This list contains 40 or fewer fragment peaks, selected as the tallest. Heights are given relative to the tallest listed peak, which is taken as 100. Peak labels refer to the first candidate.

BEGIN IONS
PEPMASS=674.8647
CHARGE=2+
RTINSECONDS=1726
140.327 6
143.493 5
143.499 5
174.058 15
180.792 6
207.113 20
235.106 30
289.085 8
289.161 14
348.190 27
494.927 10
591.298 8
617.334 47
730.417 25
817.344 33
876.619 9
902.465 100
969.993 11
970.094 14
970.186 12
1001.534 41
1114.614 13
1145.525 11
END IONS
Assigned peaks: y6 617.334, y7 730.417, y9 902.465, y10 1001.534, y11 1114.614, b2 235.106, b3 348.190, a2 207.113
Candidate: SFIVGDIGGTNLR (confidence 0.90)
Modifications: none; Theoretical neutral mass: 1347.7147 Da; Matched intensity: 65%; Cleavages seen: 5 of 12; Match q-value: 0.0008; Protein: Glucokinase (SS50377_10915, V6LW78); Residues: 19-31; Taxon: Spironucleus salmonicida; Neutral mass: 1347.715 Da

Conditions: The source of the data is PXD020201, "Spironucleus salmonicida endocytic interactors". Sample: Spironucleus salmonicida. Conditions of this sample: extract: native anti-HA co-immunoprecipitation eluate. Peptides were produced with trypsin as the protease. What were the spectra measured on? Orbitrap Fusion Lumos.